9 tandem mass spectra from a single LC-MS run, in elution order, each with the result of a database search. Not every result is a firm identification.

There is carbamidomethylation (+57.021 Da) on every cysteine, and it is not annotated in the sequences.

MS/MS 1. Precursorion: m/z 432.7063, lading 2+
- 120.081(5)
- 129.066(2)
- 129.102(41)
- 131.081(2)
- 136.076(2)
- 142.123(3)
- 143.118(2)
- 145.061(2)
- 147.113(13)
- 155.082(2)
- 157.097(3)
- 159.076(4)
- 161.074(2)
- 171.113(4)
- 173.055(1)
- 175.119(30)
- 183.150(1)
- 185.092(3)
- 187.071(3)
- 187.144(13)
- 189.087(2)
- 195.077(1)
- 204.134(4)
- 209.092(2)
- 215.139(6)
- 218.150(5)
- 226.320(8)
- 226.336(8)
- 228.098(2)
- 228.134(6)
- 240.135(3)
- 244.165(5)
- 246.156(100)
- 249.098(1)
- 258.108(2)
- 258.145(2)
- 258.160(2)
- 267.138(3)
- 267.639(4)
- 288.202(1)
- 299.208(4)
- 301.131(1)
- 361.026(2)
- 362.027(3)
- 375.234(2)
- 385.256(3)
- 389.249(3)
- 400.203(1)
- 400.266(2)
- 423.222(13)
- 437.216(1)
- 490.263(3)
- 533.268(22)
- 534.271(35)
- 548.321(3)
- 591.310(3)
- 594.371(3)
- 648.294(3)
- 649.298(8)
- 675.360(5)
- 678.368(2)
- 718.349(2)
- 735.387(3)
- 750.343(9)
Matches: {"DGTTDVTR": 0.90}
What each peak is:
ion	m/z
y1	175.119
y3	375.234
y4	490.263
y5	591.310
b2	173.055
a2	145.061

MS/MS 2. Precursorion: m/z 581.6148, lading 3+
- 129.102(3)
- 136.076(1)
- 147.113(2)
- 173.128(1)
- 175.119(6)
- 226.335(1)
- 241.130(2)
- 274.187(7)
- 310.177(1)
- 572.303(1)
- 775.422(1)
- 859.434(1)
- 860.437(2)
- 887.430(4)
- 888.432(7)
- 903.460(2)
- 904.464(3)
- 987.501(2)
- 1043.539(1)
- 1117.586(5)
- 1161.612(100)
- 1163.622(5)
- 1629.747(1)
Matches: {"LSQDSEAQHKELSDR": 0.60, "GVNASAQKFATDGEGYK": 0.10}
The evidence is split between these peptides.
What each peak is, assuming the first:
ion	m/z
y1	175.119
y14	1629.747
a2	173.128

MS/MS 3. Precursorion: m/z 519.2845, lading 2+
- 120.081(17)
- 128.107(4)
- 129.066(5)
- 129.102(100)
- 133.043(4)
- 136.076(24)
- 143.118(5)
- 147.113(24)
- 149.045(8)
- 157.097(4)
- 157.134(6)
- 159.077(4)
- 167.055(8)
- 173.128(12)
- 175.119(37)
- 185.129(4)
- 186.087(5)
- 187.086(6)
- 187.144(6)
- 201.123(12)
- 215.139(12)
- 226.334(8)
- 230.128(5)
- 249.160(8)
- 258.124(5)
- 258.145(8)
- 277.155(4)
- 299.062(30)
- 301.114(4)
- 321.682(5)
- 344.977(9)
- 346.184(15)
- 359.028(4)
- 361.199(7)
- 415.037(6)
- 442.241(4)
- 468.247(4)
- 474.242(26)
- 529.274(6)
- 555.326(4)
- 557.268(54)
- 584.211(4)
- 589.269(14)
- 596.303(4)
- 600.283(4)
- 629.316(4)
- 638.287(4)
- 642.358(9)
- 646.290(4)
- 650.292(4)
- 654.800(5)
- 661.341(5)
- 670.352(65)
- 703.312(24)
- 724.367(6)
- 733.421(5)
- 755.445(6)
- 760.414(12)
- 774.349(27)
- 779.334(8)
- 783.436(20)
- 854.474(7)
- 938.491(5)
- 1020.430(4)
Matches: {"VTLQQSFSK": 0.90}
What each peak is:
ion	m/z
y1	147.113
y4	468.247
y5	596.303
y6	724.367
y8	938.491
b2	201.123
y1-H2O	129.102
a2	173.128
imm(F)	120.081

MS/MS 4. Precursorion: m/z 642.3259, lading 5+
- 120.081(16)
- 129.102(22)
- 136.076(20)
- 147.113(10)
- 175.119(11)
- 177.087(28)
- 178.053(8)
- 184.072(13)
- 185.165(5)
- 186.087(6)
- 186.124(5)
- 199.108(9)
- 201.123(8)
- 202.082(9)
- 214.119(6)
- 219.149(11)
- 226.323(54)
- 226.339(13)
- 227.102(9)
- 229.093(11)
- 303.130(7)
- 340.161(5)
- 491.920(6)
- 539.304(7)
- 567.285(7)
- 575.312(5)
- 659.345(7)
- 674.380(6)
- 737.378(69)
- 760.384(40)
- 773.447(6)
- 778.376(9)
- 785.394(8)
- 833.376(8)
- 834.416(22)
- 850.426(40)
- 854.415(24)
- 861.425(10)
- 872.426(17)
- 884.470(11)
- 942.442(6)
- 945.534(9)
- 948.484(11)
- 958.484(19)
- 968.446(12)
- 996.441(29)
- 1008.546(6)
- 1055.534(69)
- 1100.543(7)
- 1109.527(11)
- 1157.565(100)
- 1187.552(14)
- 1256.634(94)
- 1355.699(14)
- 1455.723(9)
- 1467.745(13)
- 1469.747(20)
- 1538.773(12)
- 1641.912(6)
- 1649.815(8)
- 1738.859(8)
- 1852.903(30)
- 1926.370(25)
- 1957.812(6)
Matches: {"SNTLSRPKEPLEDAEANVVGSEAEQPQRR": 0.90}
What each peak is:
ion	m/z
y1	175.119
y7	884.470
y9	1100.543
y10	1157.565
y11	1256.634
y12	1355.699
y13	1469.747
y23+++	850.426
b2	202.082
b3	303.130
b6	659.345
b13	1467.745
b14	1538.773
b15++	834.416
b16	1738.859
b17	1852.903
y4-NH3	539.304
b2-H2O	184.072
b15-H2O	1649.815
b16-NH3++	861.425

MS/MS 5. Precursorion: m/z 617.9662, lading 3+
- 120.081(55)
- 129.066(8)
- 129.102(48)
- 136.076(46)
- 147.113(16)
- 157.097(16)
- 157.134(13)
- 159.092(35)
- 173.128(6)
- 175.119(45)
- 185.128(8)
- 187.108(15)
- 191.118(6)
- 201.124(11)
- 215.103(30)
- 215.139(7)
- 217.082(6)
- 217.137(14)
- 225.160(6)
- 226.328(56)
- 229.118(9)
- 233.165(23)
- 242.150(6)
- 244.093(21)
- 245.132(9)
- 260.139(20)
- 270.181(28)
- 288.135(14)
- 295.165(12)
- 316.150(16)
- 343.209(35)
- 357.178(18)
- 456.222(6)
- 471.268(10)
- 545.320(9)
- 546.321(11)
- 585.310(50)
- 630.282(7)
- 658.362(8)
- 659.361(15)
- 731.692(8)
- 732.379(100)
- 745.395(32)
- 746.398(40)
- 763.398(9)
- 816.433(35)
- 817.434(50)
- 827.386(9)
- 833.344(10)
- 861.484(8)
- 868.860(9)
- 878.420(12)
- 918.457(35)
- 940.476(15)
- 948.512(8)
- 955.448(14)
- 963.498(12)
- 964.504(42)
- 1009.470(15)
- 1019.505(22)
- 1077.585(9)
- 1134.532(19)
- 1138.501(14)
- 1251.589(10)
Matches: {"IDQLMIEMDGTENKSK": 0.90}
What each peak is:
ion	m/z
y1	147.113
y7	763.398
y8	878.420
y9	1009.470
y10	1138.501
y11	1251.589
b2	229.118
b3	357.178
y1-H2O	129.102
y7-H2O	745.395
a2	201.124
Further peaks fit a co-eluting peptide: GVLFASGQNLAR, charge 2, m/z 616.84; its peaks: b2 157.097, y1 175.119, b3 270.181, y6 658.362, y8 816.433, y9 963.498

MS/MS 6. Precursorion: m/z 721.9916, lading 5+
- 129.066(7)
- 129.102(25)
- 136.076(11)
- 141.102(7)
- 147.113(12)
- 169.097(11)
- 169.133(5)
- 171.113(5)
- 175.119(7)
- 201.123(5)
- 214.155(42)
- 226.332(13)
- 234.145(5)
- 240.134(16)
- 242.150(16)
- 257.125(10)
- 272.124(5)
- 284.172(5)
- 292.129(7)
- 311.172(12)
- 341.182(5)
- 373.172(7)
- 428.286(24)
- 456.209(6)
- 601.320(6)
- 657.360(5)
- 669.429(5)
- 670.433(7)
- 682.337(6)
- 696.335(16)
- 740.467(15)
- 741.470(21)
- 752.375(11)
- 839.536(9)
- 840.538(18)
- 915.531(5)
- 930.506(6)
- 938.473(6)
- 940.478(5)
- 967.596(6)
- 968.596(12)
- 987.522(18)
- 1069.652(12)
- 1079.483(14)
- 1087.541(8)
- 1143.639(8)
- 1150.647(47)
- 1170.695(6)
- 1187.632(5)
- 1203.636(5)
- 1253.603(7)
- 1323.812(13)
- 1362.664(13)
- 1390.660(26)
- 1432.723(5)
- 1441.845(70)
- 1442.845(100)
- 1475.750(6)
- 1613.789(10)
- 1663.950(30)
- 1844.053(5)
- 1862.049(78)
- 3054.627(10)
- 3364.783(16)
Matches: {"QLPAAAPDKTEVTGDHIPTPQDLPQRKPSLVASK": 0.60}
What each peak is:
ion	m/z
y1	147.113
y2	234.145
y12	1323.812
y15	1663.950
y17	1862.049
y28	3054.627
y32	3364.783
b2	242.150
y1-H2O	129.102
y9-H2O	967.596
y9-NH3	968.596
y17-H2O	1844.053
b12-H2O	1203.636
b16-H2O	1613.789
a2	214.155
int. PAA	240.134
int. PAAA	311.172
int. PDK	341.182
Further peaks fit a co-eluting peptide: GDVTTQVALQPALK, charge 2, m/z 720.91; its peaks: b3 272.124, b4 373.172, y4 428.286, y6 669.429, y7 740.467, y8 839.536

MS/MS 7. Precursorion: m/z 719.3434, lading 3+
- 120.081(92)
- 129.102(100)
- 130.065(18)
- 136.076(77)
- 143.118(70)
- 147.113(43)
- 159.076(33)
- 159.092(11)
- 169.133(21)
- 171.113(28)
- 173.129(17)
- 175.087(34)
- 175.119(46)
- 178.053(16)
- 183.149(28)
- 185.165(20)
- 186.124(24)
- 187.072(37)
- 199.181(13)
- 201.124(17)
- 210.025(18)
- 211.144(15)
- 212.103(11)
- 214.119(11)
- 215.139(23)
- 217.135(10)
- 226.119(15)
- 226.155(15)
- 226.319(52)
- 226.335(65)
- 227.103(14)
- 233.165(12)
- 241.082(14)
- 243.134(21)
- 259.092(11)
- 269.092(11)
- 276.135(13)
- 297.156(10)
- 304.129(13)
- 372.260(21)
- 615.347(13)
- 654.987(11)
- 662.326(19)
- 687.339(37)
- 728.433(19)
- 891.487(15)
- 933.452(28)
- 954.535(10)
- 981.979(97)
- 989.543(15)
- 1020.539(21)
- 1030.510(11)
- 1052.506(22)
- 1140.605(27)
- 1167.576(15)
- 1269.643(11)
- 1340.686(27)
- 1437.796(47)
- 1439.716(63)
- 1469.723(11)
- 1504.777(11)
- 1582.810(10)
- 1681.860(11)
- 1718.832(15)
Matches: {"GEEEEIEAEGEYDKLLFR": 0.90}
What each peak is:
ion	m/z
y1	175.119
y7	954.535
y9	1140.605
y10	1269.643
y11	1340.686
y12	1469.723
y13	1582.810
b2	187.072
a2	159.076
imm(F)	120.081
imm(Y)	136.076

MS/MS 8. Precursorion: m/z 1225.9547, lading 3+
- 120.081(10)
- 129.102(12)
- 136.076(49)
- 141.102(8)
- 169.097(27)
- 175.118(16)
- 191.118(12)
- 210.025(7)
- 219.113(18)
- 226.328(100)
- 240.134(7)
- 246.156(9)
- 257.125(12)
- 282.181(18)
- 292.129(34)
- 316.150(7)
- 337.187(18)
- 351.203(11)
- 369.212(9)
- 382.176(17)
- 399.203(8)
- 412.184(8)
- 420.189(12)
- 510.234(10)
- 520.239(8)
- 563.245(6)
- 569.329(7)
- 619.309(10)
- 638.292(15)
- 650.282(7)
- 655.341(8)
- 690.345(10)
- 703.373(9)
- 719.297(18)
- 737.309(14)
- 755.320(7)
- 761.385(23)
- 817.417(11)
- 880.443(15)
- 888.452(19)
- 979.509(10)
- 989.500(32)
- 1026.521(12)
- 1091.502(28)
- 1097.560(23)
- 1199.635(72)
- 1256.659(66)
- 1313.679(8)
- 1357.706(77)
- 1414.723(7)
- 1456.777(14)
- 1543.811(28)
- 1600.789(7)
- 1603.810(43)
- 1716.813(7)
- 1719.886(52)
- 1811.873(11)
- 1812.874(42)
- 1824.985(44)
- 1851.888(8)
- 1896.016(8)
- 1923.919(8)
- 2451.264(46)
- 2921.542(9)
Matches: {"TTAGSYSSPPAAPYSTLQAPALSVTGPITANSEQIAR": 0.90}
What each peak is:
ion	m/z
y1	175.118
y2	246.156
y6	703.373
y7	817.417
y8	888.452
y9	989.500
y11	1199.635
y12	1256.659
y13	1357.706
y14	1456.777
y15	1543.811
y18	1824.985
y19	1896.016
y29	2921.542
b8	755.320
b12	1091.502
b19	1851.888
b6-H2O	563.245
b7-H2O	650.282
b8-H2O	737.309
int. PA-CO	141.102
int. PA	169.097
int. PAA	240.134
int. PAL	282.181
int. PPAA	337.187
int. PALS	369.212
int. PALSVT	569.329
int. PYSTLQ	690.345
imm(Y)	136.076
Further peaks fit a co-eluting peptide: AFYQQPDADTIGYVASEEAFVK, charge 2, m/z 1225.07; its peaks: b2 219.113, b3 382.176, b4 510.234, b5 638.292, y8 880.443, y9 979.509, y17 1811.873

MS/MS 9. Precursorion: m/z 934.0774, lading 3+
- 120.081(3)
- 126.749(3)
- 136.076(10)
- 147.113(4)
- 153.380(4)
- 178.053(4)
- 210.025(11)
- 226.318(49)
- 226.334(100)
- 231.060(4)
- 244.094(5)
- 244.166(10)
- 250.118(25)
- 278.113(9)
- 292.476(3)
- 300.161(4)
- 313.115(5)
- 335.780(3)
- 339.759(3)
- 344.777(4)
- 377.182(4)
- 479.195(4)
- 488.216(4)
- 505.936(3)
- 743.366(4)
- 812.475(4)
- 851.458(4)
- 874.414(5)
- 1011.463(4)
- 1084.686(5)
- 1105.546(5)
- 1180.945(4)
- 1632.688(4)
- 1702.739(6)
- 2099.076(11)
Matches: {"NYVDQYSEVAVQMMMHMQDQQPK": 0.90}
What each peak is:
ion	m/z
y1	147.113
y2	244.166
y6	743.366
y7	874.414
y8	1011.463
y14	1702.739
b2	278.113
b3	377.182
a2	250.118
imm(Y)	136.076

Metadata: The analysed material came from Rattus norvegicus. The study asks how androgen deprivation by orchiectomy changes the visual cortex proteome of male Brown Norway rats. It also tests whether brain-targeted estradiol delivery from DHED prodrug eye drops reverses these changes. The discovery comparison is intact (naive) versus orchiectomized rats, n=5 each; a second set compares orchiectomized rats given DHED or vehicle eye drops for 21 days. For digestion, trypsin was used. Source instrument: Orbitrap Exploris 480.